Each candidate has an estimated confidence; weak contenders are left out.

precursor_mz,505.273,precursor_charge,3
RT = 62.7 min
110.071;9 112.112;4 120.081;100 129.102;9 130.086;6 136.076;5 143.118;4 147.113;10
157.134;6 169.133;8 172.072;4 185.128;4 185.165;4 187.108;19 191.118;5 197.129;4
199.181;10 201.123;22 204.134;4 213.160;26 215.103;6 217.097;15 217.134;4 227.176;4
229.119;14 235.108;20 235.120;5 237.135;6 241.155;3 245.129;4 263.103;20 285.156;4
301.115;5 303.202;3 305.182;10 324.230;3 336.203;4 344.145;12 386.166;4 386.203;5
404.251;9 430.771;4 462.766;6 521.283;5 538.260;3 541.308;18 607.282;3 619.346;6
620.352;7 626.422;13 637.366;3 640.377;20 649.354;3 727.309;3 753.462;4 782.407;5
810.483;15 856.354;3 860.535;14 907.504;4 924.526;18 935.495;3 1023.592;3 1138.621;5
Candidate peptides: {"FDIDVNGIVHVSAK": "99%"}
PTMs: none
Elemental formula: C68H108N18O21
Monoisotopic mass: 1512.7936 Da
Intensity explained: 69%
Source protein: Chaperone protein DnaK (dnaK, A0A857DFR9)
Precursor neutral mass: 1512.797 Da
Order not shown by the fragments: F1-D2, S12-A13
Identified fragments:
m/z 110.071: imm. H
m/z 120.081: imm. F
m/z 129.102: y1-H2O
m/z 130.086: y1-NH3
m/z 147.113: y1
m/z 172.072: int NG
m/z 185.165: int IV-CO
m/z 187.108: int VS
m/z 201.123: y2-NH3
m/z 213.160: int IV
m/z 215.103: int DV
m/z 229.119: int DI
m/z 235.108: a2
m/z 237.135: int VH
m/z 263.103: b2
m/z 285.156: int NGI
m/z 305.182: y3
m/z 336.203: int VHV
m/z 344.145: int DID
m/z 386.166: int DVNG
m/z 404.251: y4
m/z 462.766: y9^2+
m/z 541.308: y5
m/z 640.377: y6
m/z 753.462: y7
m/z 810.483: y8
m/z 907.504: y9-NH3
m/z 924.526: y9
m/z 1023.592: y10
m/z 1138.621: y11

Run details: Origin (species): Dehalobacter restrictus. Digested with trypsin. Recorded with HCD fragmentation (instrument: Orbitrap Exploris 480).